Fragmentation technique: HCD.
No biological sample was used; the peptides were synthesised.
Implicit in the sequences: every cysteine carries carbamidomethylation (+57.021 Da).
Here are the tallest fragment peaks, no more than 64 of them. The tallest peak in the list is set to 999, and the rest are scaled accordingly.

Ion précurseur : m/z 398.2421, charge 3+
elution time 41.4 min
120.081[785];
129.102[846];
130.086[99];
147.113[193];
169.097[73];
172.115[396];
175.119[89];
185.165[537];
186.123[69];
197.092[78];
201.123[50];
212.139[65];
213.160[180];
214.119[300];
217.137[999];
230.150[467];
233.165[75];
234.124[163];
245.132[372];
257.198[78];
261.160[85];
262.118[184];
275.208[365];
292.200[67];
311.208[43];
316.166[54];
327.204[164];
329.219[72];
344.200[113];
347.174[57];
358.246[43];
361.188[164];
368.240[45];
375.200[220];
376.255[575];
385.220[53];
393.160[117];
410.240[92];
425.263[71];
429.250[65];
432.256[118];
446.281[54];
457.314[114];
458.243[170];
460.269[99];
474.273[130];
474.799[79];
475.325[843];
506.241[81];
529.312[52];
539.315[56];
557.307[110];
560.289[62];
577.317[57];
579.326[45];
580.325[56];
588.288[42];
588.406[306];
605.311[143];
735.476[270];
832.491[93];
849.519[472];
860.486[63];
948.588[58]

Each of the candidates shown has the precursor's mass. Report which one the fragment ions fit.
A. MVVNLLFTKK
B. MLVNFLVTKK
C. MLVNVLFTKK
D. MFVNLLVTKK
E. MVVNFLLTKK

Candidate B, MLVNFLVTKK.

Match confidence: 99%
Identified fragments:
120.081: F immonium
129.102: y1-18
130.086: y1-17
147.113: y1
185.165: internal LV-28
186.123: internal VN-28
201.123: internal VT
212.139: internal TK-18
213.160: internal LV
214.119: internal VN
217.137: a2
230.150: internal TK
233.165: internal FL-28
234.124: internal NF-28
245.132: b2
257.198: y2-18
261.160: internal FL
262.118: internal NF
275.208: y2
311.208: internal VTK-18
327.204: internal LVN
329.219: internal VTK
344.200: b3
358.246: y3-18
361.188: internal VNF
368.240: y6^2
375.200: internal NFL
376.255: y3
425.263: y7^2
457.314: y4-18
458.243: b4
474.273: internal LVNF
474.799: y8^2
475.325: y4
577.317: a5
588.288: b5-17
588.406: y5
605.311: b5
735.476: y6
832.491: y7-17
849.519: y7
948.588: y8